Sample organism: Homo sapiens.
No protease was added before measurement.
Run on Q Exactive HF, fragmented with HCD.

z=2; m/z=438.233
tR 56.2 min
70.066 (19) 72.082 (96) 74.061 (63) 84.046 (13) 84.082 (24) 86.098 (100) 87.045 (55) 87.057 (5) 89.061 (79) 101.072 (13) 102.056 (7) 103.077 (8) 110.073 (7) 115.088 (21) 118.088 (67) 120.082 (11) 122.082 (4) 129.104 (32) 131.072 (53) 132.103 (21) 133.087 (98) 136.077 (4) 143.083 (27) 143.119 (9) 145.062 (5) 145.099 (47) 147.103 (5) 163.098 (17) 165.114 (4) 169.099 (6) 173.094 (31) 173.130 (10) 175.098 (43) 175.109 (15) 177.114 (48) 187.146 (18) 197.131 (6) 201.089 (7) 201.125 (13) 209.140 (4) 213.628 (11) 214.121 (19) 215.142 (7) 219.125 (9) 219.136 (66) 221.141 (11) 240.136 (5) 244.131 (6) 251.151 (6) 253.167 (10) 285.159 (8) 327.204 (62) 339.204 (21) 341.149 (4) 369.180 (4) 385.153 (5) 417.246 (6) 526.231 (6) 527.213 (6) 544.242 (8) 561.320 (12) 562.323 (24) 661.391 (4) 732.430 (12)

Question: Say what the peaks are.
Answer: {"86.10": "immonium L/I", "72.08": "immonium V", "118.09": "y1", "219.14": "y2", "74.06": "a1", "145.10": "a2", "173.09": "b2", "84.05": "immonium E-H2O", "201.13": "y2-H2O", "544.24": "b6", "285.16": "internal-NGL", "102.06": "immonium E", "527.21": "b6-NH3", "526.23": "b6-H2O", "244.13": "b3", "87.06": "immonium N"}

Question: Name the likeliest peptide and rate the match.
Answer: TAAENGLTV
Confidence: 99%